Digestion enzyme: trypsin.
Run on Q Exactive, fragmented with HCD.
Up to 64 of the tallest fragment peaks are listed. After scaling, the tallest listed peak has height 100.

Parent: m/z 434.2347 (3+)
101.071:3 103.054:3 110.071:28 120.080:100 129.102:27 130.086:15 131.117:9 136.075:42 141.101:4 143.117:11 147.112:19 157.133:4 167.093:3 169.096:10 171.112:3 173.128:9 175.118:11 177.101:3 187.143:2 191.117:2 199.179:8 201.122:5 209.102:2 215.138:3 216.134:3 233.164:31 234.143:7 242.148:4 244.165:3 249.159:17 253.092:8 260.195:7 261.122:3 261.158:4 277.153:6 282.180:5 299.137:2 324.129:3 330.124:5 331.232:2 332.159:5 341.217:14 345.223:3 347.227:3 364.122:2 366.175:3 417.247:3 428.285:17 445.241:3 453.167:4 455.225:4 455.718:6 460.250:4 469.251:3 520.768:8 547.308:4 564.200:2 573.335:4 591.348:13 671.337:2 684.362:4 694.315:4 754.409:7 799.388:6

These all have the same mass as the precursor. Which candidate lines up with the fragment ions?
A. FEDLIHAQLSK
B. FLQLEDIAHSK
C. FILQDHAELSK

The answer is FILQDHAELSK, option C. Matching b and y ions: 3 for A, 5 for B and 8 for C.

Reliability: 99%
Annotated peaks: 147.11 -> y1; 234.14 -> y2; 347.23 -> y3; 547.31 -> y5; 684.36 -> y6; 799.39 -> y7; 520.77 -> y9++; 261.16 -> b2; 129.10 -> y1-H2O; 130.09 -> y1-NH3; 216.13 -> y2-H2O; 455.23 -> y8-H2O++; 455.72 -> y8-NH3++; 233.16 -> a2; 173.13 -> LS-CO internal; 201.12 -> LS internal; 209.10 -> HA internal; 242.15 -> LQ internal; 253.09 -> DH internal; 324.13 -> DHA internal; 453.17 -> DHAE internal; 101.07 -> Imm-Q; 110.07 -> Imm-H; 120.08 -> Imm-F